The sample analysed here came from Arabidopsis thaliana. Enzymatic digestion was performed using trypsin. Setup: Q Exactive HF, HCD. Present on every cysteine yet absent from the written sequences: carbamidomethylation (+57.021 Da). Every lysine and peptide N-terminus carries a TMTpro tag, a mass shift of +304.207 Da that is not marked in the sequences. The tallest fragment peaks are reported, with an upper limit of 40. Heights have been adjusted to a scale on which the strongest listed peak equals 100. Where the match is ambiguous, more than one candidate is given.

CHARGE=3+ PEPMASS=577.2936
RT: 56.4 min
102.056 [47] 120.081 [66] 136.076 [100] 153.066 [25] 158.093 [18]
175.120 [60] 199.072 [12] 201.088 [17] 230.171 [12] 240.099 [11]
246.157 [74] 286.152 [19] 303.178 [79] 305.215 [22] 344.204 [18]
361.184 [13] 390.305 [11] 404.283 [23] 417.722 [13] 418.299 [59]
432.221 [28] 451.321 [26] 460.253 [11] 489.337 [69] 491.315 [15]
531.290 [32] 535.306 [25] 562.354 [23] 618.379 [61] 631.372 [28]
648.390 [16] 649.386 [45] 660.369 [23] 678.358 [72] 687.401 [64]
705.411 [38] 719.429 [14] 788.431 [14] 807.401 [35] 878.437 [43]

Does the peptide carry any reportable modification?
Yes. Mods: oxidation on M5.

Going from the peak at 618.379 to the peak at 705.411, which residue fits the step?
Delta = 87.032; match: serine (S) (residue mass 87.032).

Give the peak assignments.
- 175.120: y1 +R
- 303.178: y2 +Q
- 432.221: y3 +E
- 531.290: y4 +V
- 678.358: y5 +F
- 807.401: y6 +E
- 878.437: y7 +A
- 418.299: b1 +L
- 489.337: b2 +A
- 618.379: b3 +E
- 705.411: b4 +S
- 158.093: y1-NH3
- 286.152: y2-NH3
- 687.401: b4-H2O
- 390.305: a1
- 201.088: internal AE
- 102.056: imm(E)
- 120.081: imm(F)
- 305.215: cleaved tag

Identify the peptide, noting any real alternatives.
- LAESM[Oxidation]AEFVEQR (prob. 0.90)

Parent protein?
Probable dolichyl-diphosphooligosaccharide--protein glycosyltransferase subunit 3B (OST3B, Q9SYB5), residues 165 to 176 (not unique: other genes encoding it, 2).

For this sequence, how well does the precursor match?
Calc. m/z 577.2965, error -5.1 ppm.